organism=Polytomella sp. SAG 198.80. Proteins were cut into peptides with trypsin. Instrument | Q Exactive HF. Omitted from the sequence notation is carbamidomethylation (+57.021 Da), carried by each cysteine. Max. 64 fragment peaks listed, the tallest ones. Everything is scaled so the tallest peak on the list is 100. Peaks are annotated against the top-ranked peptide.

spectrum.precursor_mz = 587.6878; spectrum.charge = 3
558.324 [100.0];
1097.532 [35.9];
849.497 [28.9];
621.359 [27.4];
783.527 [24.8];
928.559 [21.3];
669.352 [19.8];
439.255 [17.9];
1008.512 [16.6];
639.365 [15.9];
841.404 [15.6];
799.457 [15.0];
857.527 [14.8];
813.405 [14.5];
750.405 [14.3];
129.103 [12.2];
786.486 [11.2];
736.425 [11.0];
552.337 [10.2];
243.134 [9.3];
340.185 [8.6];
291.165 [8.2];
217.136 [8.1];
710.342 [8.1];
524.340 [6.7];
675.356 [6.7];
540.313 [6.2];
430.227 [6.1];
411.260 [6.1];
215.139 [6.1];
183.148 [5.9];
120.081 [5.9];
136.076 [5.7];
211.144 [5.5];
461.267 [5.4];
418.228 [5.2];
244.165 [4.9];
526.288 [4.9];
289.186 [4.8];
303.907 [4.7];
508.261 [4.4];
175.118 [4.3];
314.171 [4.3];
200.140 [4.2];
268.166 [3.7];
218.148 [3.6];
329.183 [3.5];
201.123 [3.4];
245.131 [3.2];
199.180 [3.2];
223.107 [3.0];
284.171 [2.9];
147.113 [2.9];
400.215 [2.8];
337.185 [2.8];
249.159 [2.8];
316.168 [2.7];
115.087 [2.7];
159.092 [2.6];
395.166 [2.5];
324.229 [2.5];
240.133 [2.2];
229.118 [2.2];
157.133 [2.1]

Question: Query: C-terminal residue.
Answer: Lysine, symbol K.

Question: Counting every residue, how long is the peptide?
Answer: Residue count: 17.

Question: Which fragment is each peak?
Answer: {"129.103": "y1-H2O", "147.113": "y1", "183.148": "a2", "201.123": "int. IS", "211.144": "b2", "215.139": "int. LE-CO", "229.118": "int. EV", "243.134": "int. LE", "268.166": "int. PGL", "291.165": "y3", "324.229": "int. PLL", "340.185": "b3", "411.260": "a4", "439.255": "b4", "461.267": "y5", "524.340": "a5", "540.313": "y6-H2O", "552.337": "b5", "558.324": "y6", "621.359": "b6-H2O", "639.365": "b6", "669.352": "y7-NH3", "736.425": "b7", "799.457": "y8", "849.497": "b8"}

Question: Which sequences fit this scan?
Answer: PLEVISPLLLQPGLSGK (99%)

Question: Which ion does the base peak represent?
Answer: The annotation at m/z 558.324 is y6, which stands for the last 6 residues (PGLSGK), charge 1+.

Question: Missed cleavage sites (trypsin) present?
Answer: Missed cleavages: none.

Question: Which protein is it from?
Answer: Peroxisomal biogenesis factor 11 (PPAR00522_LOCUS13020, A0A7S0YFR0, Polytomella parva), residues 62 to 78.